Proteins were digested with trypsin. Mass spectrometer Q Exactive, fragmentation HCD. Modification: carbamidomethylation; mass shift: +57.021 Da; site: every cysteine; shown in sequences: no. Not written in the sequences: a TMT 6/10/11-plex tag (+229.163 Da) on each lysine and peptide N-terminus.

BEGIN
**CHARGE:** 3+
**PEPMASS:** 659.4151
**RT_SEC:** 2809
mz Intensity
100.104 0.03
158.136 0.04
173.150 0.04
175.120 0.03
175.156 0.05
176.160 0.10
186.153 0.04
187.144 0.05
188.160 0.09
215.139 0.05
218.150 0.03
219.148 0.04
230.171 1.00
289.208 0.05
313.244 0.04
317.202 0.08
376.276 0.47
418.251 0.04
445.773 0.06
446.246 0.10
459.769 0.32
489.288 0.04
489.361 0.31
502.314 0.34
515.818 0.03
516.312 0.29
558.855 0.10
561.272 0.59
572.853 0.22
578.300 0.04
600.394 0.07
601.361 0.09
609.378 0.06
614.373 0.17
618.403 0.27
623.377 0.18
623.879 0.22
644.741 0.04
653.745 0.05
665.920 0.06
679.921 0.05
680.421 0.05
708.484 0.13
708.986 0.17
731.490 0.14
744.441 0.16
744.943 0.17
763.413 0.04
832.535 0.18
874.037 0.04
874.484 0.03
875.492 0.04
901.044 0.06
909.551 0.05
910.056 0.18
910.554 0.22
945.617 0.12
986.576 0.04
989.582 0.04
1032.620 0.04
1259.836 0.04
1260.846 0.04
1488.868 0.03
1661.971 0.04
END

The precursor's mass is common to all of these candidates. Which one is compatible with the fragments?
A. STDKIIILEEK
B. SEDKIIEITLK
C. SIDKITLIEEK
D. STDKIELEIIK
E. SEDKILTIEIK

E = SEDKILTIEIK. Matches (b and y ions) = 6 for A, 12 for B, 3 for C, 9 for D and 16 for E.

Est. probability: 99%
Matched peaks:
  376.276 y1
  489.361 y2
  618.403 y3
  731.490 y4
  832.535 y5
  945.617 y6
  708.484 y8(2+)
  317.202 b1
  446.246 b2
  561.272 b3
  459.769 b4(2+)
  516.312 b5(2+)
  572.853 b6(2+)
  623.377 b7(2+)
  679.921 b8(2+)
  744.441 b9(2+)
  600.394 y3-H2O
  614.373 b7-H2O(2+)
  289.208 a1
  418.251 a2
  653.745 precursor-NH3(3+)
  187.144 int. LT-CO
  215.139 int. LT
  230.171 tag ion
  623.879 b7(2+) isotope
  680.421 b8(2+) isotope
  708.986 y8(2+) isotope
  744.943 b9(2+) isotope